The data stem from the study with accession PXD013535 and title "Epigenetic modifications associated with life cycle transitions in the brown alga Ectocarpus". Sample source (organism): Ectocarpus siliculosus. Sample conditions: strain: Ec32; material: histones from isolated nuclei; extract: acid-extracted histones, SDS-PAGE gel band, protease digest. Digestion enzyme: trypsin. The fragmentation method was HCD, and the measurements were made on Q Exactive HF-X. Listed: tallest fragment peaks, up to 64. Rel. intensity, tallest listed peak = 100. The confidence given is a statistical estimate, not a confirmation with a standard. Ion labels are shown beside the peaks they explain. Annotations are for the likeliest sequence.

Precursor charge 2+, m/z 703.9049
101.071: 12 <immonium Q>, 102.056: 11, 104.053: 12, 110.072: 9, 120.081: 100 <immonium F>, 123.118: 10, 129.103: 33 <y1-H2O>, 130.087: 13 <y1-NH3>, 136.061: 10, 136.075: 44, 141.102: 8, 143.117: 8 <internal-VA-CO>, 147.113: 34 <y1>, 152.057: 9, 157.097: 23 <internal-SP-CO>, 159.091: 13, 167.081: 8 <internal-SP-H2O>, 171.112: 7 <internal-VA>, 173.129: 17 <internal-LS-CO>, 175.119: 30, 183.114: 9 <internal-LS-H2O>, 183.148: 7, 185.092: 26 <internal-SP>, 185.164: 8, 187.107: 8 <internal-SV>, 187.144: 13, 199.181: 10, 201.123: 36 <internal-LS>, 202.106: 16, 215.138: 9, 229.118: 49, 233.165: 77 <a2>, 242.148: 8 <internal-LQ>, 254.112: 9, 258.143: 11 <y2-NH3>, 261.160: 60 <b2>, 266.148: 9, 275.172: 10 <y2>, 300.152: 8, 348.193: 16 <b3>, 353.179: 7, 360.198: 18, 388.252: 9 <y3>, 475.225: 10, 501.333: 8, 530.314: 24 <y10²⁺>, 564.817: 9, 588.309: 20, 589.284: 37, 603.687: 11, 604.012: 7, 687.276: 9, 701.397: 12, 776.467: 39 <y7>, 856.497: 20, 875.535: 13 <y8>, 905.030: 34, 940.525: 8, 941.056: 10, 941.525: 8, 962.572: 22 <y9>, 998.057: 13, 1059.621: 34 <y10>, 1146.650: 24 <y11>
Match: FLSPSVAGFLLQK
Conf.: 99%
Molecular formula: C68H107N15O17 | Theoretical neutral mass: 1405.7969 Da | Mass error: -1.2 ppm | Explained intensity: 56% | From protein: Phosphoglycerate kinase (Esi_0151_0005, D8LFP9) | Organism: Ectocarpus siliculosus